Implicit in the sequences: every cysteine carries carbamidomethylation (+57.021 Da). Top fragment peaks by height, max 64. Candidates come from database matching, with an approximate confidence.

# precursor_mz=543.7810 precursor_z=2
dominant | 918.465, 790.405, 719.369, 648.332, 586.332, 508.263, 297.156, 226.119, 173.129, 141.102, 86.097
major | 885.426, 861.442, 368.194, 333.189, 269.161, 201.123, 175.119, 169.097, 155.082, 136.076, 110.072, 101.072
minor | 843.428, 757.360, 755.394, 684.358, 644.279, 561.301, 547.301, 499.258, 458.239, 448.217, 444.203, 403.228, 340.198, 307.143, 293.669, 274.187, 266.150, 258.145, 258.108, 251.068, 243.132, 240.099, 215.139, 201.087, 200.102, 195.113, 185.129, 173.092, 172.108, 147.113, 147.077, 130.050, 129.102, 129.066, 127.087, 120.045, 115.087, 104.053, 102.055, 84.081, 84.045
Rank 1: APGAAASLDSAR - near certain
Mods: none
Formula: C44H75N15O17
Calculated monoisotopic mass: 1085.5465 Da
Intensity explained: 69%
Backbone bonds with an ion: 10 of 11
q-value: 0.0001
Neutral mass: 1085.547 Da
Order taken from the database: S10-A11
Ions assigned: 175.119 y1, 333.189 y3, 448.217 y4, 561.301 y5, 648.332 y6, 719.369 y7, 790.405 y8, 861.442 y9, 918.465 y10, 508.263 y11^2, 169.097 b2, 226.119 b3, 297.156 b4, 368.194 b5, 843.428 y9-H2O, 499.258 y11-H2O^2, 141.102 a2, 269.161 a4, 340.198 a5, 101.072 internal GA-CO, 127.087 internal PG-CO, 129.066 internal GA, 155.082 internal PG, 173.129 internal SL-CO, 200.102 internal GAA, 201.123 internal SL, 86.097 immonium L/I

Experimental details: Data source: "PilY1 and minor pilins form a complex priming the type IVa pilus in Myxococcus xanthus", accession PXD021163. Derived from Myxococcus xanthus DK 1622. Recorded for this sample: strain: DK1622 derivative. The protein sample was treated with trypsin for digestion. Spectra were acquired on Q Exactive.